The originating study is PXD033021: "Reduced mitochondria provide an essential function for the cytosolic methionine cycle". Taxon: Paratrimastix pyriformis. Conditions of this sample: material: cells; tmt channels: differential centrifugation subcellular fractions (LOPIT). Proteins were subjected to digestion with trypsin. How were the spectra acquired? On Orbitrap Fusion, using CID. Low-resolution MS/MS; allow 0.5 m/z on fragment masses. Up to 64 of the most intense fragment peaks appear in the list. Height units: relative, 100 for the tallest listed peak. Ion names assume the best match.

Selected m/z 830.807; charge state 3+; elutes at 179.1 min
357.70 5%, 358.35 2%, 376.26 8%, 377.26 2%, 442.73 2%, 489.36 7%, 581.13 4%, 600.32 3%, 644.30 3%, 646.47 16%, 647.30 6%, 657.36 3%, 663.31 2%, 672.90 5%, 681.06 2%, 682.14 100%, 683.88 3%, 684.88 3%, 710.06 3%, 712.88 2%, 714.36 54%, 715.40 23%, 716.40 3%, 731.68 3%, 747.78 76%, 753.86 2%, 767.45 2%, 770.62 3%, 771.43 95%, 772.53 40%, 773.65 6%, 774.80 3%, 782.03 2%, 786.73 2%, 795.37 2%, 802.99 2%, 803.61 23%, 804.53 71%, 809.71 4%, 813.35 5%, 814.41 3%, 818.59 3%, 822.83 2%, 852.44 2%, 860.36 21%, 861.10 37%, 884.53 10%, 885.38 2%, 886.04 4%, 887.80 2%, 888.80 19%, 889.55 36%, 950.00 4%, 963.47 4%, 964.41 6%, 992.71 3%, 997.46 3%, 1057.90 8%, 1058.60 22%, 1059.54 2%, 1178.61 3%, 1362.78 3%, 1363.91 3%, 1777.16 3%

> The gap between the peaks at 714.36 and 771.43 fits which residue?
Spacing 57.07 -> glycine (G), residue mass 57.02.

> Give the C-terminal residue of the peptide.
K, that is, lysine.

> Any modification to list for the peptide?
Yes. To report: a TMT 6/10/11-plex tag on the N-terminus and a TMT 6/10/11-plex tag on K19.

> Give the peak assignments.
357.70 is y4++; 376.26 is y1; 377.26 is y1 isotope; 442.73 is y6++; 489.36 is y2; 646.47 is b10++; 672.90 is b11-H2O++; 682.14 is b11++; 714.36 is y4; 747.78 is b12++; 771.43 is y5; 772.53 is y5 isotope; 803.61 is b13++; 860.36 is b14++; 884.53 is y6; 885.38 is y6 isotope; 888.80 is y14++ or b15++; 963.47 is b7; 1178.61 is b9; 1362.78 is b11; 1363.91 is b11 isotope

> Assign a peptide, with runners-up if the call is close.
  (tmt)-EGALDTFSQIAMLLGPQLK(tmt) - confident